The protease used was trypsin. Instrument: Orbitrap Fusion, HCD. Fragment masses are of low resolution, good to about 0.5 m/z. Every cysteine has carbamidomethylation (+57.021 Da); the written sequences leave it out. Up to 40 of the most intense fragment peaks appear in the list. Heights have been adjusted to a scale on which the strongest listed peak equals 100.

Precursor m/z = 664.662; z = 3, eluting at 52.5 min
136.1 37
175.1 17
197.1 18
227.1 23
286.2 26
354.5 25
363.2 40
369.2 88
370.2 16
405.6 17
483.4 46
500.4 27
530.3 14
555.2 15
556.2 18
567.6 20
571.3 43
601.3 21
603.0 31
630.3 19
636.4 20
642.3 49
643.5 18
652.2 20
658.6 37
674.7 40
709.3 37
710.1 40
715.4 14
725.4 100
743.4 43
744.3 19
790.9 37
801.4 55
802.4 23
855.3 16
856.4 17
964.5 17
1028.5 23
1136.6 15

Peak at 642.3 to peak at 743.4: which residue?
Subtraction gives 101.1, which matches the residue mass of threonine (T) (101.0).

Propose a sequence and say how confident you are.
RSAANAATLGDYGNFNPPR - 0.99

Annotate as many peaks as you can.
y1 (175.1), y3 (369.2), y4 (483.4), y5 (630.3), y7 (801.4), y8 (964.5), y10 (1136.6), b5 (500.4), b6 (571.3), b6++ (286.2), b7 (642.3), b8 (743.4), b9 (856.4), b11 (1028.5), b2-NH3 (227.1), b8-H2O (725.4), a8 (715.4), p-H2O+++ (658.6), imm Y (136.1), y3 iso1 (370.2), b7 iso1 (643.5), y7 iso1 (802.4)

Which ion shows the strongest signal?
The peak at m/z 725.4 is b8-H2O: the first 8 residues (RSAANAAT), charge 1+ after loss of water.

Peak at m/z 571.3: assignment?
m/z 571.3 = b6; the first 6 residues (RSAANA), charge 1+.

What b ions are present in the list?
b5, b6, b7, b8, b9 and b11.